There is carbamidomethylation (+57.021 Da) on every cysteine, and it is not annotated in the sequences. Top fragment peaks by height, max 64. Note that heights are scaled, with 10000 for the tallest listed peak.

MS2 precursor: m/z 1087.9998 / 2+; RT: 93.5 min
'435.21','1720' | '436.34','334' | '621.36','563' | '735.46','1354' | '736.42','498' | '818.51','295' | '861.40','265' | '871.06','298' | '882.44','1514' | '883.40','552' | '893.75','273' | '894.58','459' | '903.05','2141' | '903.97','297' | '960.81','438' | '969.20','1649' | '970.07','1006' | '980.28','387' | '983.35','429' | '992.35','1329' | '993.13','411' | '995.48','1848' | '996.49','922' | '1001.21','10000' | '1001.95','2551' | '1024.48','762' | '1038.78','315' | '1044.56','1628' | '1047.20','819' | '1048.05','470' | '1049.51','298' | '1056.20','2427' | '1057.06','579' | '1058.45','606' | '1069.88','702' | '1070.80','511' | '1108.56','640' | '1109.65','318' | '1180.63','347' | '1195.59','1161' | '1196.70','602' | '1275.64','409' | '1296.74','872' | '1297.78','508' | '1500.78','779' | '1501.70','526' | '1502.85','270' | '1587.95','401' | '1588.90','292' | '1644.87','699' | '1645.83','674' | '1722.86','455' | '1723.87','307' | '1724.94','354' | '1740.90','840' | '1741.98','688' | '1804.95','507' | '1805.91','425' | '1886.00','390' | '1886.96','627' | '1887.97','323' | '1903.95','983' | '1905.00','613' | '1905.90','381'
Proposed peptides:
#1 SSPVCGSGM[+15.9949]TSLLM[+15.9949]NSVYPR 0.99
PTMs: oxidation on M9 and oxidation on M14 | Calculated mass: 2173.9806 Da | Share of listed intensity explained: 65% | Bonds covered: 14 of 19 | Residues whose order the peaks leave open: P3-V4, G8-M9, S16-V17, Y18-R20
Fragment annotation:
- y3+, 435.21
- y3+ isotope, 436.34
- y5+, 621.36
- y6+, 735.46
- y6+ isotope, 736.42
- b9-H2O+, 861.40
- y7+, 882.44
- y7+ isotope, 883.40
- y16++, 903.05
- b10+, 980.28
- y8+, 995.48
- y8+ isotope, 996.49
- y18++, 1001.21
- y19++, 1044.56
- b11-H2O+, 1049.51
- y9+, 1108.56
- y9+ isotope, 1109.65
- b12+, 1180.63
- y10+, 1195.59
- y10+ isotope, 1196.70
- b13-H2O+, 1275.64
- y11+, 1296.74
- y11+ isotope, 1297.78
- y13+, 1500.78
- y13+ isotope, 1501.70
- y14+, 1587.95
- y14+ isotope, 1588.90
- y15+, 1644.87
- y15+ isotope, 1645.83
- b17-H2O+, 1722.86
- b17+, 1740.90
- b17+ isotope, 1741.98
- y16+, 1804.95
- y16+ isotope, 1805.91
- y17+ or b18+, 1903.95

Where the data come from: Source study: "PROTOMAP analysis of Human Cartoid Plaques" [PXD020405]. Sample species: Homo sapiens. Sample conditions: material: carotid atherosclerotic plaque tissue; clinical group: carotid atherosclerosis; method: SDS-PAGE in-gel tryptic digest, label-free LC-MS/MS; fraction: gel band 3. Digestion was done with trypsin. Ion dissociation was performed by CID. Fragment m/z values are accurate only to about 0.5.